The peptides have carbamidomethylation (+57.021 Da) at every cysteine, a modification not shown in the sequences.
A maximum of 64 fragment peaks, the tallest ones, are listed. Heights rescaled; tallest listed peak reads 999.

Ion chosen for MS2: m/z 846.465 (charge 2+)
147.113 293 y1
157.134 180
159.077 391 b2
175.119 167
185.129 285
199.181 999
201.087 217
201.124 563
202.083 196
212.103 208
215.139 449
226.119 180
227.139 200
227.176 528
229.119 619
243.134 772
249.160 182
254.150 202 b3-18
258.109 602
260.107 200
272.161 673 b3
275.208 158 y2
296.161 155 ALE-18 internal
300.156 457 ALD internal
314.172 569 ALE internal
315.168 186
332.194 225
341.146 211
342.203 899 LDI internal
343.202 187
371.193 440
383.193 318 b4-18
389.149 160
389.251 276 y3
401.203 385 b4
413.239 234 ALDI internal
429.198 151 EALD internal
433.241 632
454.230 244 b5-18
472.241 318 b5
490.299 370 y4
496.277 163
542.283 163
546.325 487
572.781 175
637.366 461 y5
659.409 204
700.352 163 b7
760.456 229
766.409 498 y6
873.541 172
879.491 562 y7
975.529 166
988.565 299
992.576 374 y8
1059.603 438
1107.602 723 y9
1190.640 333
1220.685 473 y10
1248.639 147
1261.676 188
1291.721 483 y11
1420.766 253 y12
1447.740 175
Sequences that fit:
  SALEALDILEFTNKK, probability 99%
Modifications: none; Elemental formula: C76H126N18O25; Theoretical neutral mass: 1690.9142 Da; Share of listed intensity explained: 46%; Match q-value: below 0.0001; Protein: Large ribosomal subunit protein uL22 (rplV, Q8RIG0); Measured neutral mass: 1690.915 Da; Order not fixed by the main ion series: S1-A2

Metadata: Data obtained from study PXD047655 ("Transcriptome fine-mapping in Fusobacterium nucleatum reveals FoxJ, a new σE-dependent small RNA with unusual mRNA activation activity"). Sample species: Fusobacterium nucleatum subsp. nucleatum ATCC 23726. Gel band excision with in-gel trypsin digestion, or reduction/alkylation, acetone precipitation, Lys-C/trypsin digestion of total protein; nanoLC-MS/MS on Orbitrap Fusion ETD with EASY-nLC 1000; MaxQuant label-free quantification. The proteins had been digested by trypsin. Tandem mass spectra were obtained on Orbitrap Fusion by means of HCD fragmentation.